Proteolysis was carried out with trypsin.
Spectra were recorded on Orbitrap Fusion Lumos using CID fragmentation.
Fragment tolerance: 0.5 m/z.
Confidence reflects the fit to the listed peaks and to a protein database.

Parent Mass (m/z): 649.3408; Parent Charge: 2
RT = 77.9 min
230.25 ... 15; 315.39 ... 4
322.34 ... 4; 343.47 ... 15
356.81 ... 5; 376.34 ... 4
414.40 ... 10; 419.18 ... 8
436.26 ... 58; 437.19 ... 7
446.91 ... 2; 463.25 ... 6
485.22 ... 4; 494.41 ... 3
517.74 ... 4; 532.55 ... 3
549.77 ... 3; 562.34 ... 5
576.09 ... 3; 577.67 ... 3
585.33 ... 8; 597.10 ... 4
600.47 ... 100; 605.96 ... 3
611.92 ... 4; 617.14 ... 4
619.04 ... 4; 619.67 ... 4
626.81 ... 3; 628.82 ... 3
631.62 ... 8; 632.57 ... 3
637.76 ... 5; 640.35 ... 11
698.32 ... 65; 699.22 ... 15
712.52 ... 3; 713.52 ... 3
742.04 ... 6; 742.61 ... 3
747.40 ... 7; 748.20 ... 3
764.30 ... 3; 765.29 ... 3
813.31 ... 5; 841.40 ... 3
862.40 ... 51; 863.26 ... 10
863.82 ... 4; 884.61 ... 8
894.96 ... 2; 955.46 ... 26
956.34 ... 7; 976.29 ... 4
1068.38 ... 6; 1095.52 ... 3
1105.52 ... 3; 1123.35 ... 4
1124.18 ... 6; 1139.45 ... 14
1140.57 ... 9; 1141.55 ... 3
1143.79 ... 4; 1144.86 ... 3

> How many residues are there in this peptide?
Peptide length = 9 residues.

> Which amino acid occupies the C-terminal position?
Residue: arginine (R).

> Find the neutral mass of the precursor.
Take the m/z, subtract 1.00728, multiply what remains by 2, and you get 1296.667 Da.

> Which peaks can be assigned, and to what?
322.34 (y2 +FR), 436.26 (y3 +N), 698.32 (y5 +FD), 813.31 (y6 +D), 955.46 (y8 +AA), 343.47 (b1 +(+229.16)-I), 414.40 (b2 +A), 485.22 (b3 +A), 600.47 (b4 +D), 747.40 (b5 +F), 862.40 (b6 +D), 419.18 (y3-NH3), 1105.52 (b8-H2O), 315.39 (a1), 640.35 (parent-H2O(2+)), 437.19 (y3 isotope), 699.22 (y5 isotope), 863.26 (b6 isotope), 956.34 (y8 isotope)

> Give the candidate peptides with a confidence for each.
(+229.16)-IAADFDNFR [secure]

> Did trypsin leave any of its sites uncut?
No missed cleavages.

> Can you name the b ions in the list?
b1, b2, b3, b4, b5 and b6.

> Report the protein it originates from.
GrpE protein homolog (grpE, B1X4I3), residues 87 to 95 (other genes whose proteins hold it: 1).